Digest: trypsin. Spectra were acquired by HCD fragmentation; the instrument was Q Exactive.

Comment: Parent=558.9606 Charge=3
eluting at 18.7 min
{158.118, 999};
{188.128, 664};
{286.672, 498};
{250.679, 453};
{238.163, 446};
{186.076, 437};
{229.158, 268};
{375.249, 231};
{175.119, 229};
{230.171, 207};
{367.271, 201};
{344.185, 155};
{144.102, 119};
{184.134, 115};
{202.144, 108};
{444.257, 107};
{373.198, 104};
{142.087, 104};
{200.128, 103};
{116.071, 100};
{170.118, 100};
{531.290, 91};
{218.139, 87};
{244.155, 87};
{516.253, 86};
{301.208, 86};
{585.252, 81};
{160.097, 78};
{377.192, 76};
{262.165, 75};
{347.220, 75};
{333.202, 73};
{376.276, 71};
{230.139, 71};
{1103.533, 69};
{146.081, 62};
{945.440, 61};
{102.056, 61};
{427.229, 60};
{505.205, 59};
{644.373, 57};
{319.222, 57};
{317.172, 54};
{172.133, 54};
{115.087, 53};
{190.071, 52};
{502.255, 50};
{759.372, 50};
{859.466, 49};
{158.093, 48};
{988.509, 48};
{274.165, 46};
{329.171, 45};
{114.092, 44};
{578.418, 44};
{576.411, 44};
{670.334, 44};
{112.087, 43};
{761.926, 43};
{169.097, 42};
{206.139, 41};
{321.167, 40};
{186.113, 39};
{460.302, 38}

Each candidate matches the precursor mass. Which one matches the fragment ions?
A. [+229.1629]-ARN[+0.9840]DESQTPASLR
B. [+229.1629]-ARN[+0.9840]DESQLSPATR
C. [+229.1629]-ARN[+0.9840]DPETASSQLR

Choice B, [+229.1629]-ARN[+0.9840]DESQLSPATR.

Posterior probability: 0.99
Marked peaks:
102.056 → Imm-E
112.087 → Imm-R-NH3
158.093 → y1-NH3
175.119 → y1
229.158 → b2²⁺
230.171 → cleaved tag
286.672 → b3²⁺
301.208 → b1
344.185 → b4²⁺
427.229 → y4-NH3
444.257 → y4
516.253 → b7²⁺
531.290 → y5
644.373 → y6
670.334 → b4-NH3
859.466 → y8
988.509 → y9
1103.533 → y10